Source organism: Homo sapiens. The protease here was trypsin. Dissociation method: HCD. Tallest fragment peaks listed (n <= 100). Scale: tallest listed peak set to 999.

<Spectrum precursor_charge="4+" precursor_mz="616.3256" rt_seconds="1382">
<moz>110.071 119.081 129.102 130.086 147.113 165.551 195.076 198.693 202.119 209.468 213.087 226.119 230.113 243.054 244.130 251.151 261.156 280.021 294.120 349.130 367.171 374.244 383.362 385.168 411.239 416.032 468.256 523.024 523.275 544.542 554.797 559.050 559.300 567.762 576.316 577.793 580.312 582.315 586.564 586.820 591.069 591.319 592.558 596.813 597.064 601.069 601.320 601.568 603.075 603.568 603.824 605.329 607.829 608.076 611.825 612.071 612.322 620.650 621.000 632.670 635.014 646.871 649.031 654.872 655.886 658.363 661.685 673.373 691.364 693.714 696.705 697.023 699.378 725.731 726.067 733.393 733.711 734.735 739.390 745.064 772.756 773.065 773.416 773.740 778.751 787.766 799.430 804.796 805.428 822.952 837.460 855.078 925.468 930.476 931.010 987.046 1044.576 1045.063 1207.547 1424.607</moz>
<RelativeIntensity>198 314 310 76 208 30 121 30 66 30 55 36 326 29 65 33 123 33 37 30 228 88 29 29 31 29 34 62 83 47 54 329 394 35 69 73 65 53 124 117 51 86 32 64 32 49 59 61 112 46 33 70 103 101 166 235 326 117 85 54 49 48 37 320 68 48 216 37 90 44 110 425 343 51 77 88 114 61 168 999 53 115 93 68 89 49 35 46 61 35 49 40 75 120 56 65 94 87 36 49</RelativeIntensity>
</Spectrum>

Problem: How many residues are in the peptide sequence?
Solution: 22 residues long.

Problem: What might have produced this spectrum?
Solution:
1. TQHLSAARSSDLRLQTHADLNK (99%)

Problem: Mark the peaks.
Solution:
- y1+, 147.11
- y2+, 261.16
- y3+, 374.24
- y11++, 654.87
- y14++, 799.43
- y17+++, 632.67
- y18+++, 661.69
- y19+++, 699.38
- y20+++, 745.06
- y20++++, 559.05
- y21+++, 787.77
- y21++++, 591.07
- b2+, 230.11
- b3+, 367.17
- b11++, 577.79
- b17+++, 635.01
- b19+++, 697.02
- y1-H2O+, 129.10
- y1-NH3+, 130.09
- y2-NH3+, 244.13
- b2-NH3+, 213.09
- b7-H2O+, 691.36
- a2+, 202.12
- precursor-H2O++++, 611.83
- precursor-NH3++++, 612.07
- int HL, 251.15
- Imm-H, 110.07
- y20++++ M+1, 559.30
- y21++++ M+1, 591.32
- precursor-NH3++++ M+1, 612.32